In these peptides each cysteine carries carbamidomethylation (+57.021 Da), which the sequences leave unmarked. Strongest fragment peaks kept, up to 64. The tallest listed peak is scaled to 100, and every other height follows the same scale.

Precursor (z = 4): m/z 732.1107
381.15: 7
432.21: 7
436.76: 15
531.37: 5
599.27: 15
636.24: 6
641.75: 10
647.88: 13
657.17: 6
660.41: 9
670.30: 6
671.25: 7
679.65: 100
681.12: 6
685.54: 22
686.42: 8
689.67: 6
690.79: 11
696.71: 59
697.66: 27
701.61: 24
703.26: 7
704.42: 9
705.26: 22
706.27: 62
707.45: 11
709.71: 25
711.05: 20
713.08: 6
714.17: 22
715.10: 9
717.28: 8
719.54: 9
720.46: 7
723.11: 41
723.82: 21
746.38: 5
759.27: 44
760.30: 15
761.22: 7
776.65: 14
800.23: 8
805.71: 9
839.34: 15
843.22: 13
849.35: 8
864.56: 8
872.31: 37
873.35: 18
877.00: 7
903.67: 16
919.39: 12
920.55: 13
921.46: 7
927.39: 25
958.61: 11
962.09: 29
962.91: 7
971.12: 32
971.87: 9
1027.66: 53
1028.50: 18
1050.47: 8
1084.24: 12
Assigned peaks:
y3 +YAK: 381.15
y5 +SM: 599.27
y6 +C: 759.27
y7 +I: 872.31
y7 2+: 436.76
y16 2+: 958.61
b7: 671.25
b8 +E: 800.23
b17 2+: 920.55
b18 2+ +T: 971.12
b18 3+: 647.88
b19 2+ +I: 1027.66
b19 3+: 685.54
b20 2+ +I: 1084.24
b20 3+: 723.11
b22 3+ +CS: 805.71
b23 3+ +M: 849.35
b24 3+ +Y: 903.67
b25 3+ +A: 927.39
b13-H2O 2+: 704.42
b18-H2O 2+: 962.09
y6 M+1: 760.30
y7 M+1: 873.35
Sequence: GGDKELAEPLCVRPTSETIICSMYAK - 99%
Modifications: only the fixed ones
Chemical formula: C124H205N33O42S3
Monoisotopic mass: 2924.4082 Da
Mass error: +1.9 ppm
Bonds covered: 12 of 25
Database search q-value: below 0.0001
Source protein: Proline--tRNA ligase (proS, A0AAC9W351)
Species: Eubacterium limosum
Measured neutral mass: 2924.414 Da
Stretches of unproven order: G1-A7, P9-L10, C11-E17

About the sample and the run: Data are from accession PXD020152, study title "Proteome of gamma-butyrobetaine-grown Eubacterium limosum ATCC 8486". The origin of the sample is Eubacterium limosum. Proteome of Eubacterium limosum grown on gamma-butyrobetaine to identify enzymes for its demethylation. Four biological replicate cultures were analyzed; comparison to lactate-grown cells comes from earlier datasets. Sample conditions: strain: ATCC 8486; genome: CP019962.1; material: cells; treatment: gamma-butyrobetaine as growth substrate; dose: 50 mM; medium: defined anaerobic low salt medium. Cleaved with trypsin. Data were collected on Orbitrap Fusion. Fragment m/z values are accurate only to about 0.5.